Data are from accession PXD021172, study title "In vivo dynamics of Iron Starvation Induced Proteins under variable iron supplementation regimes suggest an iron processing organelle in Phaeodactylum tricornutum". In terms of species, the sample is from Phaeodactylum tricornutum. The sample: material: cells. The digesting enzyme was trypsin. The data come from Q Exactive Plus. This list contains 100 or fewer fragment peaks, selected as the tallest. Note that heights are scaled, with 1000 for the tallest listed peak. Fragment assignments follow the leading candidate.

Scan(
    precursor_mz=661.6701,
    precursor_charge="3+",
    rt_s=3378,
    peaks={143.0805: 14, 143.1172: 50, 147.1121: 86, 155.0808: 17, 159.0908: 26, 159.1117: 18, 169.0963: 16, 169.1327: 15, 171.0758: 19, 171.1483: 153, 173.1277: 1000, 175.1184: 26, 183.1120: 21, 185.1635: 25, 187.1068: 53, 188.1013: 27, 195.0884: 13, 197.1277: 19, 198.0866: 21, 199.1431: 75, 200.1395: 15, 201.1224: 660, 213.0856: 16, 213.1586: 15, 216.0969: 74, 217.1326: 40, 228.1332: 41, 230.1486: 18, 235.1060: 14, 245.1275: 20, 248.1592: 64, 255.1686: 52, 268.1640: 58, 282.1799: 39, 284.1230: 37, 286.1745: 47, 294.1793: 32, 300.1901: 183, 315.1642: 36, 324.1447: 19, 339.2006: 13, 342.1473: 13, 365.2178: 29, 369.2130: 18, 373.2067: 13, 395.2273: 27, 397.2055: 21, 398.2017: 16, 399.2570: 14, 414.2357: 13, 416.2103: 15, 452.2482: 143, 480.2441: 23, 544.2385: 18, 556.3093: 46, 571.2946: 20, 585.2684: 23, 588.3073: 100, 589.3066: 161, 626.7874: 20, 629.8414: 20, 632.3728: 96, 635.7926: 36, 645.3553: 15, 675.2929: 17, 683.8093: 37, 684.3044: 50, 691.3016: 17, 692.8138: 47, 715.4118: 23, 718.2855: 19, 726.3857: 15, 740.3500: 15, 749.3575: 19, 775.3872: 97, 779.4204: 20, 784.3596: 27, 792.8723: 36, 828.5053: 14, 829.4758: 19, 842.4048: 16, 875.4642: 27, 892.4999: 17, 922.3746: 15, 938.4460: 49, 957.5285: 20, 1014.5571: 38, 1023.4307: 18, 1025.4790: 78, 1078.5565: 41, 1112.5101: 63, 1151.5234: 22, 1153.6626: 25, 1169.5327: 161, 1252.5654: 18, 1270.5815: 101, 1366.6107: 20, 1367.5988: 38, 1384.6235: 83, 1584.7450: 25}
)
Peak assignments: y1 = 147.1121, y2 = 248.1592, y3 = 395.2273, y4 = 452.2482, y5 = 589.3066, y6 = 775.3872, y7 = 938.4460, y8 = 1025.4790, y9 = 1112.5101, y10 = 1169.5327, y10²⁺ = 585.2684, y11 = 1270.5815, y11²⁺ = 635.7926, y12 = 1384.6235, y12²⁺ = 692.8138, y13²⁺ = 749.3575, y14 = 1584.7450, y14²⁺ = 792.8723, y15²⁺ = 842.4048, b2 = 201.1224, b3 = 300.1901, b4 = 399.2570, y2-H2O = 230.1486, y5-H2O = 571.2946, y10-H2O = 1151.5234, y11-H2O = 1252.5654, y11-H2O²⁺ = 626.7874, y12-H2O = 1366.6107, y12-NH3 = 1367.5988, y12-H2O²⁺ = 683.8093, y12-NH3²⁺ = 684.3044, y13-H2O²⁺ = 740.3500, y14-NH3²⁺ = 784.3596, b2-H2O = 183.1120, b3-H2O = 282.1799, a2 = 173.1277, int VS-CO = 159.1117, int VS-H2O = 169.0963, int VV-CO = 171.1483, int LV-CO = 185.1635, int VS = 187.1068, int NT-CO = 188.1013, int HG = 195.0884, int NT-H2O = 198.0866, int VV = 199.1431, int LN-CO = 200.1395, int LV = 213.1586, int NT = 216.0969, int LN = 228.1332, int VVS-H2O = 268.1640, int VVS = 286.1745, int SLN = 315.1642, int WH = 324.1447, int VSLN = 414.2357, int SLNT = 416.2103, imm(W) = 159.0908
Putative IDs:
1) SLVVSLNTGSSYWHGFTK (almost certain)
Modifications: none
Calculated mass: 1981.9898 Da
Precursor error: -0.7 ppm
Explained intensity: 79%
From protein: CRAL-TRIO domain-containing protein (PTTT1_LOCUS11719, A0A8J9X0J1)
Location: 126-143
Protein's organism: Phaeodactylum tricornutum
Neutral mass: 1981.988 Da